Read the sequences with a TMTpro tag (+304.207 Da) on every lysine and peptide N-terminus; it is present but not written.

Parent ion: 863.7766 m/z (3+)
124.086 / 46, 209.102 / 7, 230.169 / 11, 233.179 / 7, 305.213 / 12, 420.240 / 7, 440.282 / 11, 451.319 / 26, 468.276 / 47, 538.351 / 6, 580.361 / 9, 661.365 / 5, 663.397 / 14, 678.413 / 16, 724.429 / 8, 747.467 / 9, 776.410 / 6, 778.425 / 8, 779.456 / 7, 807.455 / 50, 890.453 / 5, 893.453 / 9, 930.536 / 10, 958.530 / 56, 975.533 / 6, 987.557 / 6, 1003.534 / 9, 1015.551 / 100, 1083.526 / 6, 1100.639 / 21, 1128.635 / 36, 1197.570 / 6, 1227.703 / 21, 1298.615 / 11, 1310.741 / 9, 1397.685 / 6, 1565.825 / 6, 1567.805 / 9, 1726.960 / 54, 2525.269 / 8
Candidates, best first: {"YPIEHGIITNW[Trp->Kynurenin]DDM[Oxidation]EK": "very low"}
Measured neutral mass: 2588.308 Da
Matched peaks: 451.319 = y1; 580.361 = y2; 468.276 = b1; 678.413 = b3; 807.455 = b4; 1227.703 = b8; 663.397 = y3-CH4SO; 778.425 = y4-CH4SO; 893.453 = y5-CH4SO; 1083.526 = y6-CH4SO; 1197.570 = y7-CH4SO; 1298.615 = y8-CH4SO; 1310.741 = b9-H2O; 440.282 = a1; 779.456 = a4; 305.213 = tag ion

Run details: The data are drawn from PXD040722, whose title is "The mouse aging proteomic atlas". Source species: Mus musculus. Sample details: strain: C57BL/6J; genotype: wild type; mixed in run: ages 6, 15, 24 and 30 months. Protein cleavage by trypsin. The mass spectrometer used for acquisition was Orbitrap Fusion Lumos.